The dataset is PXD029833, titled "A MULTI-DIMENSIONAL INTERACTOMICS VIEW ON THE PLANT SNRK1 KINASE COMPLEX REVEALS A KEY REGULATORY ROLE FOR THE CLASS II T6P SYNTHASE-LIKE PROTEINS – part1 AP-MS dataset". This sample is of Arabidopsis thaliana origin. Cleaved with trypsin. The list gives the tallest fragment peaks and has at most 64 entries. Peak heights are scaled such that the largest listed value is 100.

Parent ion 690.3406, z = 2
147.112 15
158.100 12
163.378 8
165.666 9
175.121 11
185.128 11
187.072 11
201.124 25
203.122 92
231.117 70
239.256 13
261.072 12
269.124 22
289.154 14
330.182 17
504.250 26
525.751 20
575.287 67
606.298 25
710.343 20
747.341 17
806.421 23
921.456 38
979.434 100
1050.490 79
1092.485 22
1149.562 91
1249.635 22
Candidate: MVVEDSLKDSEK
Match probability: 99%
Mods: none
Monoisotopic mass: 1378.6650 Da
Intensity explained: 63%
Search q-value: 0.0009
Fragment assignments: 147.112: y1, 201.124: internal SL, 203.122: a2, 231.117: b2, 330.182: b3, 525.751: y9^2, 575.287: y10^2, 606.298: y5, 806.421: y7, 921.456: y8, 1050.490: y9, 1149.562: y10